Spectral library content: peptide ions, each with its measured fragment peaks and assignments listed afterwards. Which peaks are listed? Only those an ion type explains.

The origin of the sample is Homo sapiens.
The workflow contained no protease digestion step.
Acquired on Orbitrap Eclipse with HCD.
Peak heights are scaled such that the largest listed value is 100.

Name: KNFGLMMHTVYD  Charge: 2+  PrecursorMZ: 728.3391
[120.081,43%] (imm(F)); [136.076,62%] (imm(Y)); [226.121,31%] (b2-NH3); [243.144,32%] (b2); [297.110,59%] (y2);
[480.241,60%] (b8(2+)); [521.759,100%] (b9-H2O(2+)); [530.767,73%] (b9(2+)); [571.291,39%] (b10-H2O(2+)); [580.295,39%] (b10(2+));
[661.832,34%] (b11(2+)); [719.356,28%] (p-H2O(2+)); [822.410,39%] (b7); [959.487,35%] (b8); [1159.558,28%] (b10);
[1213.557,26%] (y10); [1214.562,32%] (y10+i)
Chance of being right: 0.99

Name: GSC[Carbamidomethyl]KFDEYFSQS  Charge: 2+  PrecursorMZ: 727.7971
[120.079,92%] (imm(F)); [133.043,17%] (imm(C(cam))); [136.074,42%] (imm(Y)); [216.097,100%] (y2-H2O); [217.083,28%] (y2-NH3);
[234.109,24%] (y2); [304.113,33%] (y3-NH3); [580.257,18%] (b5); [695.285,17%] (b6); [824.332,36%] (b7);
[987.384,52%] (b8); [1134.444,38%] (b9)
Chance of being right: 0.99

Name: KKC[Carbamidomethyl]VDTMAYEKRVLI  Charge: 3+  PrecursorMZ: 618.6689
[129.101,92%] (b2(2+)); [136.075,57%] (imm(Y)); [257.198,17%] (b2); [460.782,22%] (y7(2+)); [476.184,15%] (internal C[Carbamidomethyl]VDT);
[496.297,22%] (y8(2+)); [500.351,25%] (y4); [612.999,52%] (p-NH3(3+)); [628.451,75%] (y5); [631.322,23%] (b5);
[669.869,16%] (y11(2+)); [719.384,16%] (y12(2+)); [732.371,21%] (b6); [757.492,81%] (y6); [799.407,90%] (y13(2+));
[863.449,70%] (y14(2+)); [920.555,100%] (y7); [934.444,28%] (b8); [991.592,98%] (y8); [1122.620,25%] (y9);
[1223.694,20%] (y10); [1338.714,24%] (y11)
Chance of being right: 0.99

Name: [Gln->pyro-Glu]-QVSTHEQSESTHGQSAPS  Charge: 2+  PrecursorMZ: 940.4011
[169.097,16%] (internal AP); [195.087,13%] (internal HG); [203.101,100%] (y2); [239.117,16%] (internal TH); [298.142,15%] (b3);
[508.255,66%] (a5); [518.238,38%] (b5-H2O); [536.248,86%] (b5); [665.292,84%] (b6); [696.300,33%] (b13(2+));
[760.328,55%] (b14(2+)); [793.357,47%] (b7); [794.838,54%] (b15-H2O(2+)); [803.826,25%] (b15(2+)); [830.366,33%] (b16-H2O(2+));
[830.852,26%] (b16-NH3(2+)); [839.352,19%] (b16(2+)); [839.851,25%] (b16(2+)+i); [880.388,18%] (b8); [1009.409,30%] (b9);
[1096.438,18%] (b10); [1179.496,30%] (b11-H2O); [1180.481,20%] (b11-NH3)
Chance of being right: 0.99